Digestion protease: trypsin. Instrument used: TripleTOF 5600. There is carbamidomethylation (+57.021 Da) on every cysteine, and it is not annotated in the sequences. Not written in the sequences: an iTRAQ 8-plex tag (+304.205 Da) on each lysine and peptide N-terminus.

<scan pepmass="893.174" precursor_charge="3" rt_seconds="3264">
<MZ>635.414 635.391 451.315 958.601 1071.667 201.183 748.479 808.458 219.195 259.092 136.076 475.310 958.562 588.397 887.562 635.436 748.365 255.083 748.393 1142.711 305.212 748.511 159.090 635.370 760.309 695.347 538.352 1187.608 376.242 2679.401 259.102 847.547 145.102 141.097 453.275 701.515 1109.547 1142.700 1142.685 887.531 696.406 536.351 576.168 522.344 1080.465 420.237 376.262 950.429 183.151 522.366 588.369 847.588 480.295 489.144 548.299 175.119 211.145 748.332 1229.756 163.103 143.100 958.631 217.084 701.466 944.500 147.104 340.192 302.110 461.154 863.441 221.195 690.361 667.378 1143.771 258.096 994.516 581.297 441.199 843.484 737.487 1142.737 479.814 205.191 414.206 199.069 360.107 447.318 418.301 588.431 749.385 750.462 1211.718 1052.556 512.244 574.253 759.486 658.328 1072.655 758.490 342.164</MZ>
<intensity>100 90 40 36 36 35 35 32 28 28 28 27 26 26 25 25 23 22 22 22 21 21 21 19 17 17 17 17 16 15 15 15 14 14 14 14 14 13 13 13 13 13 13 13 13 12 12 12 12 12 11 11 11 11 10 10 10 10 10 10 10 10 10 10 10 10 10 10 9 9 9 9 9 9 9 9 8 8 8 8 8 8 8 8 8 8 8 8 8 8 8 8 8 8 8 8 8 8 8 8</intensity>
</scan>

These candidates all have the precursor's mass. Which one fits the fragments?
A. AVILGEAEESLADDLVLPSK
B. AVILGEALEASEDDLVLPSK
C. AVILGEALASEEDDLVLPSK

C
How many b and y ions match? 9 for A, 10 for B and 12 for C.

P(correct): 99%
Assignments: 451.32 = y1+ | 538.35 = y2+ | 635.41 = y3+ | 748.48 = y4+ | 847.55 = y5+ | 475.31 = b2+ | 588.40 = b3+ | 887.56 = b6+ | 958.60 = b7+ | 1071.67 = b8+ | 1142.71 = b9+ | 1229.76 = b10+ | 1211.72 = b10-H2O+ | 447.32 = a2+ | 360.11 = int EDD | 461.15 = int SEED | 489.14 = int EEDD | 305.21 = tag ion